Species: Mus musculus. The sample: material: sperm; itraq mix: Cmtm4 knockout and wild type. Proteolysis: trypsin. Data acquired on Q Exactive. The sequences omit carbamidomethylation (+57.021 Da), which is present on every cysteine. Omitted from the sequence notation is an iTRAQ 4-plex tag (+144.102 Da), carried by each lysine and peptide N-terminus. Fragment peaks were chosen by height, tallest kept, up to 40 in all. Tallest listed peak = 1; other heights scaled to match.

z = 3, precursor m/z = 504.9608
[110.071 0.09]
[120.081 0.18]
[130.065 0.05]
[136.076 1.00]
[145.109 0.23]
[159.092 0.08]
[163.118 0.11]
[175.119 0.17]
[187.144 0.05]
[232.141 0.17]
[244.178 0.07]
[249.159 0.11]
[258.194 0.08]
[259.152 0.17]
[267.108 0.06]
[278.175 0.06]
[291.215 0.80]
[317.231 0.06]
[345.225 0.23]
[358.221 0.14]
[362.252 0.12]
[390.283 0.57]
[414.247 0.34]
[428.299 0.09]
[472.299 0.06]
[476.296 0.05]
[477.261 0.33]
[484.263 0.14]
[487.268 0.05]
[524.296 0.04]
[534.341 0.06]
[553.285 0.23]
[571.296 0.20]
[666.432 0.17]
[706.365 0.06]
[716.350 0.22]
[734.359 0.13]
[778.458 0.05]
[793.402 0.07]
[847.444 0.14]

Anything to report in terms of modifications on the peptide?
Negative.

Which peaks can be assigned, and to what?
136.076 Imm-Y
291.215 y1
390.283 y2
145.109 tag ion
553.285 b4-H2O
716.350 b5-H2O
571.296 b4
666.432 y4
259.152 b1
847.444 b6
484.263 b3
734.359 b5
706.365 a5

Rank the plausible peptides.
NPQSYLYLVK
Posterior probability: 99%

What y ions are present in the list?
y1, y2 and y4.